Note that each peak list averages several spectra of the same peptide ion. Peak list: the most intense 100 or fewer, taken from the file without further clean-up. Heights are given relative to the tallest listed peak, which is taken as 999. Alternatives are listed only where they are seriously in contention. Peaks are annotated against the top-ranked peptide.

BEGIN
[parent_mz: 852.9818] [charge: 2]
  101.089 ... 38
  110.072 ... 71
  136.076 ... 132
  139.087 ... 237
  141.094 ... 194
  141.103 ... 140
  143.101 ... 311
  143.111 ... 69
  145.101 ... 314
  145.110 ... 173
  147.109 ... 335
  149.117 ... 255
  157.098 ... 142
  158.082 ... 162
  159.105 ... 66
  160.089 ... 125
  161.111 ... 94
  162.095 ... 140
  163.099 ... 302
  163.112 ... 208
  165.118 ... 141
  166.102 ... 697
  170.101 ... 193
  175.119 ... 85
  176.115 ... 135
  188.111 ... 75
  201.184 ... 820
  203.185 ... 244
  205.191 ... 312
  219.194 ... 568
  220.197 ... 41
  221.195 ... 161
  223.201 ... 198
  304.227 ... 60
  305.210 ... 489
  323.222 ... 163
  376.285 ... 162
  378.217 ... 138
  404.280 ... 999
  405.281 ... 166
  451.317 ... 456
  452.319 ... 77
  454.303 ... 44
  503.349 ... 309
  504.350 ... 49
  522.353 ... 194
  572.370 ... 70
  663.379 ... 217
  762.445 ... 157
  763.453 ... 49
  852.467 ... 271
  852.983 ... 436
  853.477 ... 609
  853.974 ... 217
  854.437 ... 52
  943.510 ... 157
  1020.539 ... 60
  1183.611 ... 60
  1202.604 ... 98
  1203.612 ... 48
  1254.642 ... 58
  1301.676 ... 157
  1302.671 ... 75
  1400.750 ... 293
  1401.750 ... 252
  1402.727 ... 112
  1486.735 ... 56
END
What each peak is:
451.317  y1
522.353  y2
943.510  y6
1202.604  y8
1301.676  y9
404.280  b1
503.349  b2
663.379  b3
762.445  b4
1020.539  b7
1183.611  b8
1254.642  b9
504.350  y2-H2O
376.285  a1
852.983  precursor^2+
136.076  immonium Y
305.210  tag ion
405.281  b1 iso1
452.319  y1 iso1
763.453  b4 iso1
853.477  precursor^2+ iso1
853.974  precursor^2+ iso2
1203.612  y8 iso1
1302.671  y9 iso1
Suggested sequence: [iTRAQ8plex]-VVC[Carbamidomethyl]VGSNYAK[iTRAQ8plex]
Confidence: 99%
Alternatives: none
Modifications: an iTRAQ 8-plex tag on the N-terminus, carbamidomethylation on C3 and an iTRAQ 8-plex tag on K10 | Calculated monoisotopic mass: 1703.9490 Da | Bonds covered: 7 of 9 | Source protein: Oxaloacetate tautomerase YcgM (ycgM, P76004) | Position in protein: 19-28 | Protein's organism: Escherichia coli

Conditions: Sampled organism(s): Escherichia coli. MS/MS fragmentation: HCD.